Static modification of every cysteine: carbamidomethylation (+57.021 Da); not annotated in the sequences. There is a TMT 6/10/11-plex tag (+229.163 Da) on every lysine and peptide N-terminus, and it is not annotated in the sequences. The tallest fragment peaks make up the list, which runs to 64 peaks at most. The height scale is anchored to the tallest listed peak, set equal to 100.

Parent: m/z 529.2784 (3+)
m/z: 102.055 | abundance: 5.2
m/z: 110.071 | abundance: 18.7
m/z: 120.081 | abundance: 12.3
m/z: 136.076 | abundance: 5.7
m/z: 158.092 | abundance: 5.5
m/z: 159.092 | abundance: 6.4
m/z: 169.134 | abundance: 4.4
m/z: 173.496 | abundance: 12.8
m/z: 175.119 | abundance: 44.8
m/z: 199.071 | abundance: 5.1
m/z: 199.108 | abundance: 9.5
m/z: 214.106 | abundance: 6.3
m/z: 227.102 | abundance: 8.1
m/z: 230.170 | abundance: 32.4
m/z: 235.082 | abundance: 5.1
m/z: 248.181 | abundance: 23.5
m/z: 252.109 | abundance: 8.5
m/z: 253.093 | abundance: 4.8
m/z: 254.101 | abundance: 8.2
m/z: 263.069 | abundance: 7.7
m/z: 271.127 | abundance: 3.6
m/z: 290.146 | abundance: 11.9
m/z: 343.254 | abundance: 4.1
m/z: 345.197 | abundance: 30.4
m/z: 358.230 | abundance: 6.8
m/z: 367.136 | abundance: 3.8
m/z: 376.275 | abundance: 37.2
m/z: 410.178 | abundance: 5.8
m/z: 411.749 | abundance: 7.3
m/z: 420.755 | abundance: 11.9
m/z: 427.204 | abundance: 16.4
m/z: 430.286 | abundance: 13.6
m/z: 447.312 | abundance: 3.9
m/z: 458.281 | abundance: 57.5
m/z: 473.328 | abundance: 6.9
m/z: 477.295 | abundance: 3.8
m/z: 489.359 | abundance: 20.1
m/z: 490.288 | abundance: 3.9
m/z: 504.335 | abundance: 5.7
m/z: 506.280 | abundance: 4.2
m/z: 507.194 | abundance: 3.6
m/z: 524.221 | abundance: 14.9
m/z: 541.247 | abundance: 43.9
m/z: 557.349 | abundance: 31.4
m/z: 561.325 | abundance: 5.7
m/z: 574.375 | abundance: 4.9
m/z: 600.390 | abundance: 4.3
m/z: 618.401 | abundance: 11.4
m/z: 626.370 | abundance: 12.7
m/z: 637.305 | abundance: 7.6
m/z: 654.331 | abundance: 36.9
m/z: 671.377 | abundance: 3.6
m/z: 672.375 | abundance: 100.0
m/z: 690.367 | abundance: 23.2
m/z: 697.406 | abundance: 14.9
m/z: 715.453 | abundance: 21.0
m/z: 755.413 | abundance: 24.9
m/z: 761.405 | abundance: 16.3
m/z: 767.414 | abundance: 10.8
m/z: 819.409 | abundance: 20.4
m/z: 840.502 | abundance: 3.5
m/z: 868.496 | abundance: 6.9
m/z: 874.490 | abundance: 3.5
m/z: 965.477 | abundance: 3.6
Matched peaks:
y1 175.119
y2 290.146
y3 427.204
y3^2 214.106
y4 541.247
y4^2 271.127
y5 654.331
y6 767.414
b1 345.197
b2 458.281
b3 557.349
b4 672.375
b5 819.409
y1-NH3 158.092
y3-NH3 410.178
y4-NH3 524.221
y5-NH3 637.305
y8-CH4SO 965.477
b5-CH4SO 755.413
b6-CH4SO 868.496
a2 430.286
int. NH 252.109
int. HD 253.093
int. DM[Oxidation] 263.069
int. NHD 367.136
imm. H 110.071
whole tag 230.170
First choice: DLVDM[Oxidation]LLNHDR
Match confidence: 99%
Close rivals: none
Formula: C64[13C]4H113N18[15N]O22S
Monoisotopic mass: 1584.8133 Da
Error: +0.1 ppm
Intensity explained: 62%
Observed mass: 1584.813 Da

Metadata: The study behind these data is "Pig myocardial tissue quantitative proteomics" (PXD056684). This one is from Sus scrofa domesticus. Experimental condition: strain: Large White; material: myocardial tissue. The peptides come from proteins digested with trypsin. The measurements used Orbitrap Fusion as the mass spectrometer and HCD for fragmentation.